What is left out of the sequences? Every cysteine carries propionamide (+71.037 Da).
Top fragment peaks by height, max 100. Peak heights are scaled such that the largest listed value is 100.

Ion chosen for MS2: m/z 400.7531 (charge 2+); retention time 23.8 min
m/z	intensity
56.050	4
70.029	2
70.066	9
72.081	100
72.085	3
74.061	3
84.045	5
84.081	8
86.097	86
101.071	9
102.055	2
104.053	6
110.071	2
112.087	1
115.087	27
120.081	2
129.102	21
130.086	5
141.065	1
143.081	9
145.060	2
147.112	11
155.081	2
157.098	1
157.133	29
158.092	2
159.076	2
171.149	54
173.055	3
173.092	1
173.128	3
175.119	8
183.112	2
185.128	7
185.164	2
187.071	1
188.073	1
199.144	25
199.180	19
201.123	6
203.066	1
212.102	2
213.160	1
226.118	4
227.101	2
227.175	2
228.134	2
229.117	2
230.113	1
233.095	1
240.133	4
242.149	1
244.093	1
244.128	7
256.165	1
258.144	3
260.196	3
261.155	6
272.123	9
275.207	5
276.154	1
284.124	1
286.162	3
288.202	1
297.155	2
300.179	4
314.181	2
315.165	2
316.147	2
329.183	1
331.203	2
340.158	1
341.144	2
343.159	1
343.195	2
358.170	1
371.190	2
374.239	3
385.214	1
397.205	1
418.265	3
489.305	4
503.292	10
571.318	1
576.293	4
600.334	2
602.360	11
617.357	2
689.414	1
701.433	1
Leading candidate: VVRDALK 80%
Observed mass: 799.492 Da
Fragment matches:
imm V	72.081
imm K-NH3	84.081
imm L/I	86.097
imm R-NH3	112.087
y1-H2O	129.102
y1-NH3	130.086
y1	147.112
internal AL-CO	157.133
internal DA-CO	159.076
a2	171.149
internal AL	185.128
internal DA	187.071
b2	199.144
y2	260.196
y5	602.360
y6	701.433

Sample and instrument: The biological material was derived from Homo sapiens. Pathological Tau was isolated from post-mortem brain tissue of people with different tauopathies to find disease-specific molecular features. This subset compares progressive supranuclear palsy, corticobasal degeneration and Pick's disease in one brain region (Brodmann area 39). Sample details: material: brain tissue, Brodmann area 39; extract: sarkosyl-insoluble fraction; clinical group: corticobasal degeneration. Digest: trypsin. Setup: Q Exactive HF, HCD.